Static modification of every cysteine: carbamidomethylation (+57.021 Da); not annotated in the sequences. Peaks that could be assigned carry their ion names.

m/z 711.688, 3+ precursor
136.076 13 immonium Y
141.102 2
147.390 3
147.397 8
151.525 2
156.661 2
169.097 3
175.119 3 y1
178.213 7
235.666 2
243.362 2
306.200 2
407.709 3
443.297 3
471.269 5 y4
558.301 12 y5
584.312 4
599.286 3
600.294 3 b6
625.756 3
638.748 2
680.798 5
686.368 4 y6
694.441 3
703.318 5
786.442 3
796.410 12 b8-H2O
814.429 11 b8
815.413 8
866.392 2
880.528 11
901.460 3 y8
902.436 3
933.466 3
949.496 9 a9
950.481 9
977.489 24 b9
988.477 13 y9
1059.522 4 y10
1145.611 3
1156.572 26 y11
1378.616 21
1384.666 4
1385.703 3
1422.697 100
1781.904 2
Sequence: RPMSGALTYPASSQQSPAQR (0.98)
Modified residues: none | Elemental formula: C89H145N29O30S | Monoisotopic mass: 2132.0433 Da | Intensity explained: 38% | Bond coverage: 10 of 19 | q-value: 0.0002 | From protein: Hsp70-binding protein 1 (LOC113495605, A0A7E5VPK9) | Residues: 10-29 | Taxon: Trichoplusia ni | Residues the ladder does not order: R1-A6, L7-T8, S13-Q14, P17-Q19

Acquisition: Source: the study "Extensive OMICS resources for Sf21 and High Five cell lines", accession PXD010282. The study covers Spodoptera frugiperda and Trichoplusia ni. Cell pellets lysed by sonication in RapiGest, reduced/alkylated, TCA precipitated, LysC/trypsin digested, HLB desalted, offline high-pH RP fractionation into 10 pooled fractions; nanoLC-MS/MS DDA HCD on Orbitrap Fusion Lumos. Conditions of this sample: strain: High Five; material: cells; extract: tryptic peptides, high pH reversed-phase prefractionated; method: MaxQuant Andromeda peak list, HCD FTMS. Digestion protease: trypsin. Note that fragments of known charge are reported as if singly charged.